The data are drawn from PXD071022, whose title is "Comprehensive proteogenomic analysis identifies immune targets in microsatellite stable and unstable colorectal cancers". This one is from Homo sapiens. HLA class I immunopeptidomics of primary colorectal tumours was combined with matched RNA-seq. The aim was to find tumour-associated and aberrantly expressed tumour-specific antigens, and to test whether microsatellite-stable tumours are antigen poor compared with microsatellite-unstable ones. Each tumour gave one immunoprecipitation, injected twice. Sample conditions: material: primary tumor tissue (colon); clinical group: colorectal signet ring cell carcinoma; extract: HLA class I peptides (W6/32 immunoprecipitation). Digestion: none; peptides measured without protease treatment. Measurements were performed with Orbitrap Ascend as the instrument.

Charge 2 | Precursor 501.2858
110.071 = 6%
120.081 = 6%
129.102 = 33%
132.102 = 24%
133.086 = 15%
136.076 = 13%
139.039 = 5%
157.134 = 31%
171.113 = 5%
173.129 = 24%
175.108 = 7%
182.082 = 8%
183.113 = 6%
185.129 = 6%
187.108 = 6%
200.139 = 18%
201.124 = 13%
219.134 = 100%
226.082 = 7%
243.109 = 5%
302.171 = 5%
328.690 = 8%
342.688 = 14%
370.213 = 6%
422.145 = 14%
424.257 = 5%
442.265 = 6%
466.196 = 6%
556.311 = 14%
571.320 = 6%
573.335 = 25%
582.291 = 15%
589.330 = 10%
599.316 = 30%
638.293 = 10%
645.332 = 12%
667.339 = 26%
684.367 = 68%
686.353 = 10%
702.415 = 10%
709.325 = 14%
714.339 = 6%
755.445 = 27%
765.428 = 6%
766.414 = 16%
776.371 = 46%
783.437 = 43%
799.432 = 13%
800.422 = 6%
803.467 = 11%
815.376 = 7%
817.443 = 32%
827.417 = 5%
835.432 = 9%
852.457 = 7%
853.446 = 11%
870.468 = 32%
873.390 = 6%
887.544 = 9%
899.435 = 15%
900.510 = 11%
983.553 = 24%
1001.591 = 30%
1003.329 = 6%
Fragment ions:
ion	m/z
y2	219.134
b6	684.367
b7	783.437
y7	817.443
b8	870.468
a2	157.134
a7	755.445
b6-NH3	667.339
y1	132.102
b7-NH3	766.414
b6²⁺	342.688
b5	556.311
y7-H2O	799.432
y2-H2O	201.124
b8-NH3	853.446
b8-H2O	852.457
b7-H2O	765.428
b2	185.129
b4	442.265
internal VS	187.108
y7-NH3	800.422
internal NQ	243.109
b4-H2O	424.257
Suggested sequence: ALKENQVSL
Confidence: 99%
Mods: none; Mass error: +1.7 ppm; Bond coverage: 6 of 8; From protein: Immunoglobulin superfamily member 6 (IGSF6, O95976); Location: 95-103; Precursor neutral mass: 1000.557 Da